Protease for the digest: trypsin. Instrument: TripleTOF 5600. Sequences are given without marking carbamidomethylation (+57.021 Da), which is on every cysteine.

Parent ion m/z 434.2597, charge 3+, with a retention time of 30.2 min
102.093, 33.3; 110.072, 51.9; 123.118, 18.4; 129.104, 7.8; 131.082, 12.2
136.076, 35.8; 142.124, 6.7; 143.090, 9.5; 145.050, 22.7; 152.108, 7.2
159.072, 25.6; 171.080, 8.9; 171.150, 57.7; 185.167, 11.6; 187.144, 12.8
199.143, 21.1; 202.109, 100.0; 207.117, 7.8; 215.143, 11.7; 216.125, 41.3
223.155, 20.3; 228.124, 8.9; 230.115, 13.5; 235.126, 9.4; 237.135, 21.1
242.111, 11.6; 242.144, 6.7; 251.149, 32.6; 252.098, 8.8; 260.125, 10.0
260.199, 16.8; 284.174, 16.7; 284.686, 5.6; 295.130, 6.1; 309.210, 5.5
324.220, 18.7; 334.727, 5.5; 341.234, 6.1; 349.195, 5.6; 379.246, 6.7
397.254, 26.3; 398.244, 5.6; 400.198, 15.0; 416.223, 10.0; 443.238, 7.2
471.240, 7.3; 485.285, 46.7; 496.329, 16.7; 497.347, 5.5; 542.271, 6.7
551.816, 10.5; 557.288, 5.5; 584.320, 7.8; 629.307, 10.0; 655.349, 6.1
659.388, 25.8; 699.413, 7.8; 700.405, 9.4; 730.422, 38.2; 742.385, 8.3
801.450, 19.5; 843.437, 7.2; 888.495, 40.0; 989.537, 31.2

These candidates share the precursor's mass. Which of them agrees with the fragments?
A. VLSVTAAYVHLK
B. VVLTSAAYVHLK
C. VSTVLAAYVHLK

B.

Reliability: almost certain
Ion assignments: 110.072: imm(H); 136.076: imm(Y); 171.150: a2; 199.143: b2; 230.115: int(SAA); 242.111: int(TSA-H2O); 260.125: int(TSA); 260.199: y2; 379.246: y3-H2O; 397.254: y3; 400.198: int(YVH); 496.329: y4; 551.816: y10²⁺; 659.388: y5; 730.422: y6; 801.450: y7; 888.495: y8; 989.537: y9